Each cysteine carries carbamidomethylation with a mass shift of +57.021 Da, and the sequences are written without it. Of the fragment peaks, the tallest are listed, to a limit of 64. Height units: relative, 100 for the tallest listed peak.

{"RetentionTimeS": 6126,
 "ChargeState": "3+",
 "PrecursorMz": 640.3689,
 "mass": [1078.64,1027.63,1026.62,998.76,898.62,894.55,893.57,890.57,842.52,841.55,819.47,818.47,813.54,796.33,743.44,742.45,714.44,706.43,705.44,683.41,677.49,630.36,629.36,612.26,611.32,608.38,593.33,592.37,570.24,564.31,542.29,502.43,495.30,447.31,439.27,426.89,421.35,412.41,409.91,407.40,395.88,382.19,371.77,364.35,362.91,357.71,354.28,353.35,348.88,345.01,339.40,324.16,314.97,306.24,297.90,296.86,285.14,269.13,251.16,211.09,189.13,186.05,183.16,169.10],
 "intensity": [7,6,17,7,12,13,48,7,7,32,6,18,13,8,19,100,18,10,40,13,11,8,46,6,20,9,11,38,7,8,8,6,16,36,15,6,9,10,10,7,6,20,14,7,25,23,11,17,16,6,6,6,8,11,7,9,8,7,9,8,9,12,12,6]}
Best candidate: LRGSQSLVGQPLLMHILG
Probability correct: 0.99
Molecular formula: C85H147N25O23S
Error: +1.4 ppm
Share of listed intensity explained: 51%
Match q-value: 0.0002
Precursor neutral mass: 1918.085 Da
Order not shown by the fragments: L1-Q5, P11-L12, H15-I16, L17-G18
Assignments:
742.45: b7+
893.57: y8+
629.36: b6+
447.31: y8++
841.55: b8+
611.32: b6-H2O+
743.44: b7+ 13C
714.44: a7+
1026.62: b10+
439.27: y4+
371.77: b7++
683.41: y6+
813.54: a8+
894.55: y8+ 13C
898.62: b9+
421.35: b8++ or y4-H2O+
189.13: y2+
542.29: b5+
630.36: b6+ 13C
570.24: y5+
842.52: b8+ 13C
1078.64: y10+
1027.63: b10+ 13C
502.43: y9-H2O++

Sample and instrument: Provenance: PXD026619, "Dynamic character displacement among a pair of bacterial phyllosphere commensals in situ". Species listed for the study: Rhizobium sp. Leaf68 and Sphingomonas sp. Leaf257. Proteolytic enzyme: trypsin. Run on Orbitrap Fusion, fragmented with HCD. Low-resolution MS/MS; allow 0.5 m/z on fragment masses.